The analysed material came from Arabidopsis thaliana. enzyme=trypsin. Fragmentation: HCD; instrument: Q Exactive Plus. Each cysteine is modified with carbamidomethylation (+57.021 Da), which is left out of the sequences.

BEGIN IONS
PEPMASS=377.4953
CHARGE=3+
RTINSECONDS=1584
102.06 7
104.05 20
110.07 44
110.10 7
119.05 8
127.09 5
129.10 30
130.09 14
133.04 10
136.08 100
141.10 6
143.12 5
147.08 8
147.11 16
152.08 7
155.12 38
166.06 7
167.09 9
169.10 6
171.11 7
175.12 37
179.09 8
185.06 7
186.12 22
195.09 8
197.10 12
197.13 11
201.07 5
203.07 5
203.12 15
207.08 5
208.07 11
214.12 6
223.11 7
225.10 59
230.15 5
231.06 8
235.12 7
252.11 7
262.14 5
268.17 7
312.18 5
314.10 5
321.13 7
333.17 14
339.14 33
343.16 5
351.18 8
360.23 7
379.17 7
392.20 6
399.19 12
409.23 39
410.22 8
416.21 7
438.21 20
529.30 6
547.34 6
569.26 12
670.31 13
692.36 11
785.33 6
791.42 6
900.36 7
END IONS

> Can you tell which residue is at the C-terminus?
R, that is, arginine.

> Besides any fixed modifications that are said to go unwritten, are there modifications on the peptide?
Modifications to report: none.

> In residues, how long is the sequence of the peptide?
9 amino acid residues.

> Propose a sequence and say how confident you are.
VMDDTCPHR, probability 0.99

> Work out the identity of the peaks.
[(104.05, "immonium M"), (110.07, "immonium H"), (133.04, "immonium C(cam)"), (175.12, "y1"), (203.12, "a2"), (312.18, "y2"), (392.20, "y3-NH3"), (409.23, "y3"), (569.26, "y4"), (670.31, "y5"), (785.33, "y6"), (900.36, "y7")]

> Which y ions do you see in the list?
y1, y2, y3, y4, y5, y6 and y7.